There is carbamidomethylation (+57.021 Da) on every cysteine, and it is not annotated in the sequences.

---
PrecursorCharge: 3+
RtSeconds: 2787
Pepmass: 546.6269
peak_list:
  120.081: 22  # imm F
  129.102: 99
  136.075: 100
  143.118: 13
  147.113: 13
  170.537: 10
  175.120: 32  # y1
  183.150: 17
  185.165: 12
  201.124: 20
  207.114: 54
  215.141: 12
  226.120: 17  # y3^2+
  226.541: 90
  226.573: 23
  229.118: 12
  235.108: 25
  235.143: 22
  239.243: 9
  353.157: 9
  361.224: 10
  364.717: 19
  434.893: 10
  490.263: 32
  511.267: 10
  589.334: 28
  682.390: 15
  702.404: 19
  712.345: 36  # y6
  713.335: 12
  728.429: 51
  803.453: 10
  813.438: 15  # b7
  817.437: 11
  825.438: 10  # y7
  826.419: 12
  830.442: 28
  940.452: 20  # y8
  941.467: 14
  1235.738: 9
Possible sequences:
* KVLDNKDIGGFEFR, probable, 90%
Modified residues: none
Formula: C74H116N20O22
Theoretical neutral mass: 1636.8573 Da
Explained intensity: 15%
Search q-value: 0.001
Source protein: 3-isopropylmalate dehydrogenase (FOMPIDRAFT_1025558, S8FBQ9)
Residues: 345-358

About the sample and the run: Material from Fomitopsis pinicola was analysed. Digestion of the proteins employed trypsin. For these measurements the instrument was Orbitrap Exploris 480.